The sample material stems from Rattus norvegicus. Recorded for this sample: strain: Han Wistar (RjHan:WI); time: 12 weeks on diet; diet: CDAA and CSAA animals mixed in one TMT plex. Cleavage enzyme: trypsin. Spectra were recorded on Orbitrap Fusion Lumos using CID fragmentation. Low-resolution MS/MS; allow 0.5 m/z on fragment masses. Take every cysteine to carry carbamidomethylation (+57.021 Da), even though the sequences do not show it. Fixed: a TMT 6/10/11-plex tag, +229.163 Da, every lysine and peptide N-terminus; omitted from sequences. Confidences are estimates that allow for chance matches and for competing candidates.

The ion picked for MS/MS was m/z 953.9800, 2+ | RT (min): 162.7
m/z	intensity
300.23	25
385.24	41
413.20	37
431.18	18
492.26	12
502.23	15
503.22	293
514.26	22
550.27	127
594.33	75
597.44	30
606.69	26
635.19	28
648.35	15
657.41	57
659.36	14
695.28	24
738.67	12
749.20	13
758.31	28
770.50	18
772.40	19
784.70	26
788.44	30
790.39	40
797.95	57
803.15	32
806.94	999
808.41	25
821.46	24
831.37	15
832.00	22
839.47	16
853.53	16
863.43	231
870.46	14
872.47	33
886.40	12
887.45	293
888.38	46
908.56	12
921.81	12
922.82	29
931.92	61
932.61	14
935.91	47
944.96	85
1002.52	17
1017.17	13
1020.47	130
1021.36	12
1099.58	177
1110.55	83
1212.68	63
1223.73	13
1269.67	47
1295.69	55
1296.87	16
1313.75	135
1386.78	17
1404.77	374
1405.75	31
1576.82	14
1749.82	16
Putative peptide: TGDLRDPDLTPSDIY
Est. probability: 0.99
PTMs: only the fixed ones; Chemical formula: C80[13C]4H132N19[15N]O30; Monoisotopic mass: 1905.9523 Da; Precursor error: -3.6 ppm; Cleavages seen: 7 of 14; Measured neutral mass: 1905.945 Da; Cleavage: one end was not made by the enzyme
Marked peaks:
594.33 → y5
695.28 → y6
808.41 → y7
1020.47 → y9
1404.77 → y12
503.22 → b3
887.45 → b6
1099.58 → b8
550.27 → b8++
1212.68 → b9
1313.75 → b10
657.41 → b10++
806.94 → b13++
863.43 → b14++
790.39 → y7-H2O
1002.52 → y9-H2O
870.46 → b6-NH3
1295.69 → b10-H2O
944.96 → prec-H2O++
888.38 → b6 isotope
1021.36 → y9 isotope
1296.87 → b10-H2O isotope
1405.75 → y12 isotope